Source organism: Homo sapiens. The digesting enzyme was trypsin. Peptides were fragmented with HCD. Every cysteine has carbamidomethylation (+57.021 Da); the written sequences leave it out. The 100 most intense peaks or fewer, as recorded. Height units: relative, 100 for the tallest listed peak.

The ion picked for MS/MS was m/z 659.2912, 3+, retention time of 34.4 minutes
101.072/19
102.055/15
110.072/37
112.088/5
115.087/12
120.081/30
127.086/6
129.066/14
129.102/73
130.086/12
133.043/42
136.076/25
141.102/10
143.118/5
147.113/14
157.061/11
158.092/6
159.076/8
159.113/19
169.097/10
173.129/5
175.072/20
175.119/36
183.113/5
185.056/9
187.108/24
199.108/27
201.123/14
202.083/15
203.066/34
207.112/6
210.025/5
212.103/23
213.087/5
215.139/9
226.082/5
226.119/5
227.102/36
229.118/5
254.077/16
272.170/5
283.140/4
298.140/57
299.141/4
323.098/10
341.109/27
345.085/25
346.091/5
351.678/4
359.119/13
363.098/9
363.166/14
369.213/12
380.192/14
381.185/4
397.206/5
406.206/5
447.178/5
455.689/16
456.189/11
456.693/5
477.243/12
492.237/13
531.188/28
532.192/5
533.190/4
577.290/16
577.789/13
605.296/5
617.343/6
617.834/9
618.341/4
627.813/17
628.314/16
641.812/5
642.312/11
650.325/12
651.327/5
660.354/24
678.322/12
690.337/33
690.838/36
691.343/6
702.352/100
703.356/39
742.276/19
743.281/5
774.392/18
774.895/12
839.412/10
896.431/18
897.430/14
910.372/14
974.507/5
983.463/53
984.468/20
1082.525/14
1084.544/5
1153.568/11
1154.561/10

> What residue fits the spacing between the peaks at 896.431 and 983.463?
The gap amounts to 87.032; the matching residue is serine (S) at residue mass 87.032.

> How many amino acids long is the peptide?
Its length is 19 residues.

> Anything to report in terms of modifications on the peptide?
No modifications to list.

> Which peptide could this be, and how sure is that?
DSCSFPEAVSGHPQASGSR
Estimated confidence: confident, 99%

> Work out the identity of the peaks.
101.072 = Q immonium | 102.055 = E immonium | 110.072 = H immonium | 112.088 = R-NH3 immonium | 120.081 = F immonium | 133.043 = C(cam) immonium | 158.092 = y1-NH3 | 175.072 = a2 | 175.119 = y1 | 185.056 = b2-H2O | 203.066 = b2 | 298.140 = internal PEA | 299.141 = internal PEA isotope | 345.085 = b3-H2O | 346.091 = b3-H2O isotope | 351.678 = y7++ | 363.098 = b3 | 397.206 = internal PEAV | 406.206 = y4 | 477.243 = y5 | 492.237 = y10++ | 577.290 = y12++ | 577.789 = y12++ isotope | 605.296 = y6 | 641.812 = y13++ | 690.337 = y14++ | 690.838 = y14++ isotope | 691.343 = y14++ 2nd isotope | 702.352 = y7 | 703.356 = y7 isotope | 839.412 = y8 | 896.431 = y9 | 897.430 = y9 isotope | 983.463 = y10 | 984.468 = y10 isotope | 1082.525 = y11 | 1153.568 = y12

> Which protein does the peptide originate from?
Pyrin (MEFV, O15553), residues 330 to 348.

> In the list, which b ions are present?
b2 and b3.

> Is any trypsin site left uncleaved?
No missed sites.

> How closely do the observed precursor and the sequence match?
The m/z should be 659.2903 in theory, so the error is +1.4 ppm.